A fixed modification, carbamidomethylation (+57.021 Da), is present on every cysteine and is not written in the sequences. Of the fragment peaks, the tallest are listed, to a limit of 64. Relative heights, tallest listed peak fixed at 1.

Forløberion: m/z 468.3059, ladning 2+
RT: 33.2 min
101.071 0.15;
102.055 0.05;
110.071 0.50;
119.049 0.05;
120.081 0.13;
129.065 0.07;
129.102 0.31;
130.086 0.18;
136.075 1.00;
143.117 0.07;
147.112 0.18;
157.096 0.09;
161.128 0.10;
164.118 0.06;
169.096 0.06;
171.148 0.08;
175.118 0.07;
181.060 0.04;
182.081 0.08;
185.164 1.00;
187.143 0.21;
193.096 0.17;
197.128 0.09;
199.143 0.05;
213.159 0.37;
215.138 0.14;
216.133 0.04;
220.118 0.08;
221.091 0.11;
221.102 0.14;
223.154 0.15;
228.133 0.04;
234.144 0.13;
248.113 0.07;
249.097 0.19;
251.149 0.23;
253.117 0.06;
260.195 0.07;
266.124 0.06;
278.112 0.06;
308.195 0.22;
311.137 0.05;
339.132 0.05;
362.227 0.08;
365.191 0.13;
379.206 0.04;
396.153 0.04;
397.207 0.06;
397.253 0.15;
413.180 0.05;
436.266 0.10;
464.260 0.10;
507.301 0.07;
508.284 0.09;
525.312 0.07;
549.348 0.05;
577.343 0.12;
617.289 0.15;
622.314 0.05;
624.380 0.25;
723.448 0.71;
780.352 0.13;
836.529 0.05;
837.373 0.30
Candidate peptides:
1. VIVVQHLK, 0.99
Formula: C44H78N12O10
Matched intensity: 46%
Backbone bonds with an ion: 7 of 7
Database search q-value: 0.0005
From protein: Acetyl-coenzyme A synthetase (Bma-acs-19, A0A1P6BVP6)
Residues: 239-246
Organism: Brugia malayi
Neutral mass: 934.597 Da
Residues the ladder does not order: none
Peak annotations:
ion	m/z
immonium Q	101.071
immonium H	110.071
y1-H2O	129.102
y1-NH3	130.086
y1	147.112
a2	185.164
b2	213.159
y2	260.195
y6(2+)	362.227
int. VQH	365.191
int. QHL	379.206
y3	397.253
int. VVQH	464.260
y4-H2O	507.301
y4-NH3	508.284
y4	525.312
y5	624.380
y6	723.448
y7	836.529
Probably mixed in: VGYGYYSK, charge 2, m/z 468.73; its peaks: b2 157.096, y2 234.144, y3 397.207, y5 617.289, y6 780.352, y7 837.373

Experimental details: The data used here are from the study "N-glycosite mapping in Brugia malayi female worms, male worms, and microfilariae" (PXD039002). This one is from Brugia malayi. The sample: material: microfilariae; time: microfilariae; treatment: PNGase F deglycosylation in 18O water; extract: total tryptic peptides (no enrichment). Digestion: trypsin. Instrument: Q Exactive, HCD.